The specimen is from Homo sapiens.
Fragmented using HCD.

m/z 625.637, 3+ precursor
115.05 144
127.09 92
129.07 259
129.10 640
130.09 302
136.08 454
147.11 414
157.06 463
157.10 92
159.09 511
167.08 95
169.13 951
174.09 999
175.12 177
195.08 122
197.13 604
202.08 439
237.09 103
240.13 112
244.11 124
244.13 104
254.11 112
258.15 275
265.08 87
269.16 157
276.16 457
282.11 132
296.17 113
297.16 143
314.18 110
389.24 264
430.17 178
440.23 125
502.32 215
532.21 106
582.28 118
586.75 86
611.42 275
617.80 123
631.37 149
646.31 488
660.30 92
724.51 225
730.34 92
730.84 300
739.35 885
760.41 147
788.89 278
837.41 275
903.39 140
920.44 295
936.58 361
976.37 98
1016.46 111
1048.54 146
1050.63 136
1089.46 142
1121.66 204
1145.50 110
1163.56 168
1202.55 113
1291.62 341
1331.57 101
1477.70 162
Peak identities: 147.11: y1, 276.16: y2, 389.24: y3, 502.32: y4, 631.37: y5, 760.41: y6, 920.44: y7, 1048.54: y8, 1163.56: y9, 582.28: y9(2+), 617.80: y10(2+), 1291.62: y11, 646.31: y11(2+), 1477.70: y12, 739.35: y12(2+), 788.89: y13(2+), 837.41: y14(2+), 202.08: b2, 129.10: y1-H2O, 130.09: y1-NH3, 258.15: y2-H2O, 730.34: y12-H2O(2+), 730.84: y12-NH3(2+), 282.11: b3-NH3, 174.09: a2, 129.07: internal GA, 169.13: internal PV-CO, 197.13: internal PV, 244.11: internal WG, 244.13: internal DK, 430.17: internal WGAD, 440.23: internal PVWG, 532.21: internal C(cam)EEL, 159.09: imm W
Top candidate: NSPVWGADKC(cam)EELLEK, probability 0.99
Molecular formula: C81H127N21O28S
Share of listed intensity explained: 70%
Cleavages seen: 14 of 15
Source protein: Core histone macro-H2A.1 (MACROH2A1, O75367)
Neutral mass: 1873.889 Da